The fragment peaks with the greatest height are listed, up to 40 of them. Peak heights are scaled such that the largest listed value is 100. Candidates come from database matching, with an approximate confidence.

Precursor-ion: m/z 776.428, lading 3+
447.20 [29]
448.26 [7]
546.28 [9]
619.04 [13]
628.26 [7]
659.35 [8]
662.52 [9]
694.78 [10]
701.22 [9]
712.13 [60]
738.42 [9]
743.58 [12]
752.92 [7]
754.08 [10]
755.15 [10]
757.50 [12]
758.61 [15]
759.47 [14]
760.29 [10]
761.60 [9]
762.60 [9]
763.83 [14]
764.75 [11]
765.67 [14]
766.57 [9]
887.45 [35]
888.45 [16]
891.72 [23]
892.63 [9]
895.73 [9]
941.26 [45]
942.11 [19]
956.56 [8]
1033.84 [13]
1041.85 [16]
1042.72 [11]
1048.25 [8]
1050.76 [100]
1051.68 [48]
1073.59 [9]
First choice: NLPNVTVATATTASVLDIVNADK, strong, 90%
Mods: none; Chemical formula: C100H171N27O36; Share of listed intensity explained: 58%; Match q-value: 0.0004; Organism: Streptococcus agalactiae; Neutral mass: 2326.262 Da; Residues the ladder does not order: N1-L2, P3-V5, T6-V7, A8-A13, S14-V15, L16-D17, N20-A21, D22-K23
Ions assigned:
447.20 [29] [y4+]
448.26 [7] [y4+ isotope]
546.28 [9] [y5+]
619.04 [13] [b13-H2O++]
628.26 [7] [b13++]
659.35 [8] [y6+]
662.52 [9] [b14-H2O++]
694.78 [10] [none]
701.22 [9] [none]
712.13 [60] [b15-H2O++]
738.42 [9] [b7+]
743.58 [12] [none]
752.92 [7] [none]
754.08 [10] [none]
755.15 [10] [none]
757.50 [12] [none]
758.61 [15] [none]
759.47 [14] [none]
760.29 [10] [none]
761.60 [9] [none]
762.60 [9] [none]
763.83 [14] [none]
764.75 [11] [none]
765.67 [14] [none]
766.57 [9] [none]
887.45 [35] [y8+]
888.45 [16] [y8+ isotope]
891.72 [23] [b18++]
892.63 [9] [none]
895.73 [9] [y18++]
941.26 [45] [b19++]
942.11 [19] [none]
956.56 [8] [none]
1033.84 [13] [b21++]
1041.85 [16] [none]
1042.72 [11] [none]
1048.25 [8] [none]
1050.76 [100] [y21++]
1051.68 [48] [none]
1073.59 [9] [y10+]

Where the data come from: Species in the dataset: Streptococcus agalactiae FSL S3-026 and Streptococcus dysgalactiae subsp. equisimilis SK1249. Peptidoglycan digests were filtered (5 kDa) and C18-desalted; gel bands and FASP-digested fractions were trypsin-digested. Nano-LC C18 reversed phase, data-dependent HCD on Q Exactive Plus or Orbitrap Fusion. Proteins were proteolysed with trypsin. Fragments were measured at unit resolution, so match them within 0.5 m/z.